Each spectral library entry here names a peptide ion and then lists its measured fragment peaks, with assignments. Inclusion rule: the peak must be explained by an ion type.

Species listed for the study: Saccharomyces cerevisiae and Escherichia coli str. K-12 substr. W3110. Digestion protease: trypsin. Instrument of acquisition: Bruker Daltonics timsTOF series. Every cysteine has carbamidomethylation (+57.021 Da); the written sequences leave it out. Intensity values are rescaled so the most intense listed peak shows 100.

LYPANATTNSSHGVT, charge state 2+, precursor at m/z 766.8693
249.160 6 a2
413.217 2 y4
500.245 3 y5
542.257 2 b5-17
630.323 5 b6
802.367 7 y8
903.418 11 y9
1088.494 11 y11
1159.531 6 y12
1239.569 13 b12-18
1256.584 100 y13
1401.624 3 y14-18
1419.658 7 y14
1532.740 57 p
Probability: 99%